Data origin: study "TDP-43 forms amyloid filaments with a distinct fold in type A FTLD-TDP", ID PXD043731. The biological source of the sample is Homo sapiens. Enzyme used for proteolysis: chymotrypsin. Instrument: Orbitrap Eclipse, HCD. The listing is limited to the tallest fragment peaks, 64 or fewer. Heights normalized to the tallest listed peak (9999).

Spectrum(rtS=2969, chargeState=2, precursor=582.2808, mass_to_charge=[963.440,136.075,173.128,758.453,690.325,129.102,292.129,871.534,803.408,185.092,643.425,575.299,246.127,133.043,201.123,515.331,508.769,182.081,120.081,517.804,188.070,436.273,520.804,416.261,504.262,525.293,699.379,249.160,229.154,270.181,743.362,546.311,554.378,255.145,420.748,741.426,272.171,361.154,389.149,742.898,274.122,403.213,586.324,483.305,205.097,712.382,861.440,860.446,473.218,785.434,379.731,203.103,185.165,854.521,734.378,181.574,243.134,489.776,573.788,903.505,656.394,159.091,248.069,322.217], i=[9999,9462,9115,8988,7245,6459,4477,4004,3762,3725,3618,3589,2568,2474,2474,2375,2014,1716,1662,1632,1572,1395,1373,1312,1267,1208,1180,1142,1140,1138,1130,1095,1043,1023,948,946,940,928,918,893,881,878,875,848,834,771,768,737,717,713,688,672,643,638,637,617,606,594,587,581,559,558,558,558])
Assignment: TVC(cam)LDATMPR (prob. 0.99)
Chemical formula: C47H82N14O16S2 | Monoisotopic mass: 1162.5475 Da | Explained intensity: 35% | Bond coverage: 7 of 9 | Species: Homo sapiens | Precursor neutral mass: 1162.547 Da | Order not fixed by the main ion series: T1-V2, P9-R10
Fragment annotation: 272.171 -> y2, 403.213 -> y3, 504.262 -> y4, 575.299 -> y5, 690.325 -> y6, 803.408 -> y7, 963.440 -> y8, 201.123 -> b2, 361.154 -> b3, 255.145 -> y2-NH3, 473.218 -> y8-H2O++, 173.128 -> a2, 389.149 -> internal C(cam)LD, 133.043 -> C(cam) immonium